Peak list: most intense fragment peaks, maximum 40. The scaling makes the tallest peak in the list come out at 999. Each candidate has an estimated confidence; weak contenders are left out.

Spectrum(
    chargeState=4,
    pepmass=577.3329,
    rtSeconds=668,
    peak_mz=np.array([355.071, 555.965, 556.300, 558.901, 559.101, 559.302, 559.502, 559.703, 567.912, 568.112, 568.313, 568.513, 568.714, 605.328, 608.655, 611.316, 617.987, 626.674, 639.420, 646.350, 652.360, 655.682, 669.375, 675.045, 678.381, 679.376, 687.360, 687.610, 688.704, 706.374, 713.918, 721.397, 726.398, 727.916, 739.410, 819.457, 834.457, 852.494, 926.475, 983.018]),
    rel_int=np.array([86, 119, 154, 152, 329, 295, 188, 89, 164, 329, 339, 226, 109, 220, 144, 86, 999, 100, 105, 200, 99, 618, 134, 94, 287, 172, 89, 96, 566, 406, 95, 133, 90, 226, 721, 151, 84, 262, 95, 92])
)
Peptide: GLIKQVVQHHSQVIYTRATK (90%)
Calculated monoisotopic mass: 2305.3019 Da
Protein: Small ribosomal subunit protein eS25 (RpS25, P48588)
Location: 94-113
Assigned peaks: b6 639.420, y11(2+) 652.360, b12-H2O(2+) 669.375, y17(3+) 675.045, b12(2+) 678.381, y6-H2O 721.397, b13(2+) 727.916, y6 739.410, y14(2+) 834.457, y7 852.494

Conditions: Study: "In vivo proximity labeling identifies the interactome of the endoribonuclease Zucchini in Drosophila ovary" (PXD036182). Biological source: Drosophila melanogaster. Sample details: material: ovary; genotype: transgenic Zucchini-TurboID; treatment: bait: Zucchini-TurboID; extract: streptavidin-enriched biotinylated peptides. Digestion of the proteins employed trypsin. Measured on Orbitrap Eclipse (HCD).